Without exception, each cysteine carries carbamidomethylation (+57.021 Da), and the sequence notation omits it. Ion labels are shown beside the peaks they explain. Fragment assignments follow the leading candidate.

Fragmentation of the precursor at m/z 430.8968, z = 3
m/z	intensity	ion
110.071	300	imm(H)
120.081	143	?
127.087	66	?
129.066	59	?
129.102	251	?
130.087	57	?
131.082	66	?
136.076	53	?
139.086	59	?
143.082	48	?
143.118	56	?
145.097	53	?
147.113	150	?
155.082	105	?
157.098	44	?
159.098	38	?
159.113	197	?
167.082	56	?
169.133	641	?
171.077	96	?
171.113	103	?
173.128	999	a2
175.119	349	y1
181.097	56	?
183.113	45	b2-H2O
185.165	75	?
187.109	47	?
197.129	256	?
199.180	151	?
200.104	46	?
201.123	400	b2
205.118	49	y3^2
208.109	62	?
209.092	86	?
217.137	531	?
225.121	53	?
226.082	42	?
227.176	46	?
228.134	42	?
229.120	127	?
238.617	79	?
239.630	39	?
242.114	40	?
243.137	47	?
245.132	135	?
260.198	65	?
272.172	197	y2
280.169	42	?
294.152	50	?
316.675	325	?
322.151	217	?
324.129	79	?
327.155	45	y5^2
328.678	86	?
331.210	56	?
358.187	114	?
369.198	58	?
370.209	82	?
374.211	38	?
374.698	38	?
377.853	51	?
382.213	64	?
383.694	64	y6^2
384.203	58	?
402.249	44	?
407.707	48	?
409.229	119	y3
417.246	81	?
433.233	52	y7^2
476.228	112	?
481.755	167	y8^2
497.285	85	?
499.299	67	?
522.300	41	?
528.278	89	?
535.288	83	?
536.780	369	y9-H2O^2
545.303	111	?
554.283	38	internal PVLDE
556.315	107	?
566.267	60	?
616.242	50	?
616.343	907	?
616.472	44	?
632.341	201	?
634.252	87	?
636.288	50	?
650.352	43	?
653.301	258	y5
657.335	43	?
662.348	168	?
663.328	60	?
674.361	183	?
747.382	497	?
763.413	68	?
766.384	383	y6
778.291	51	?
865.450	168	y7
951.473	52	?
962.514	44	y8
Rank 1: TVQPVLDEHPR (confidence 0.99)
PTMs: none; Formula: C56H91N17O18; Matched intensity: 31%; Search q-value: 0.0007; Source protein: Dedicator of cytokinesis 2 (Dock2, A0A8I5ZRT6); Protein's organism: Rattus norvegicus; Specificity: one end was not made by the enzyme; Order taken from the database: T1-V2, D7-E8

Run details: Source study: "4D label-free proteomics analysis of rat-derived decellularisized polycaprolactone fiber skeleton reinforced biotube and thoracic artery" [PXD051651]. Organism of origin: Rattus norvegicus. Sample conditions: material: decellularized polycaprolactone fiber reinforced biotube. Protease for the digest: trypsin. Fragment spectra were generated by HCD and measured on Orbitrap Fusion.